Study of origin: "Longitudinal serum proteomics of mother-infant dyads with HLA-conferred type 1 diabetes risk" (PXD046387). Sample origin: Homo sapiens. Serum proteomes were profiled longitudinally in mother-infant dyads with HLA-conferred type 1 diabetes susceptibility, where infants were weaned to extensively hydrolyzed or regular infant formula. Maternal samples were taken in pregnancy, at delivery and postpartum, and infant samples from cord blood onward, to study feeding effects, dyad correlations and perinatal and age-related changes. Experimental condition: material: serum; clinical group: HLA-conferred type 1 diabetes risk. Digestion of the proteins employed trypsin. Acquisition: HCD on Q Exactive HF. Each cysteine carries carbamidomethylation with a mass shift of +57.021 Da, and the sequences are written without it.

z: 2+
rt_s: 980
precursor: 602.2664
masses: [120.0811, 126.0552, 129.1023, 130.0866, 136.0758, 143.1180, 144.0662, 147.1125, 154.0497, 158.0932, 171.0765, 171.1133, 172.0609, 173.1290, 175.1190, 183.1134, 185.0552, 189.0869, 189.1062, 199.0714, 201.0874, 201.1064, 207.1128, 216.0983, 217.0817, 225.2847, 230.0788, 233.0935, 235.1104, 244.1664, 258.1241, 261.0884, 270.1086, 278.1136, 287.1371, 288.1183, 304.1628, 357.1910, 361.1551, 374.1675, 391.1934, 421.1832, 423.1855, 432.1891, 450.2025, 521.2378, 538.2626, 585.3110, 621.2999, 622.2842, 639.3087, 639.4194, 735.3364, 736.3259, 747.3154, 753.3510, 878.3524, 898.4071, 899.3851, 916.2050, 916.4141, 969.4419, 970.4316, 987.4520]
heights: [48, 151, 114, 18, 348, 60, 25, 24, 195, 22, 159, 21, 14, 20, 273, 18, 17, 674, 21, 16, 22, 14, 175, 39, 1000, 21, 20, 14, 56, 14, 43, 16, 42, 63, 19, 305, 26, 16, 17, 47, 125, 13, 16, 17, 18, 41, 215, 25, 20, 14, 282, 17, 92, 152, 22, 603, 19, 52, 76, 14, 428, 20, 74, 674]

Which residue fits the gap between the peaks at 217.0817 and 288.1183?
Here the gap is 71.0366, a match for alanine (A) with its residue mass of 71.0371.

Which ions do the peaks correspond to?
217.08: b2
189.09: a2
987.45: y8
753.35: y6
916.41: y7
136.08: Imm-Y
288.12: b3
639.31: y5
175.12: y1
538.26: y4
736.33: y6-NH3
391.19: y3
735.34: y6-H2O
899.39: y7-NH3
970.43: y8-NH3
278.11: int YN
898.41: y7-H2O
120.08: Imm-F
374.17: y3-NH3
270.11: b3-H2O
521.24: y4-NH3
216.10: int NT
304.16: y2
158.09: y1-NH3
201.09: int EA
621.30: y5-H2O
969.44: y8-H2O
287.14: y2-NH3
450.20: y7-NH3++
199.07: b2-H2O
622.28: y5-NH3

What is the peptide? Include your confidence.
SEAYNTFSER - near certain, 99%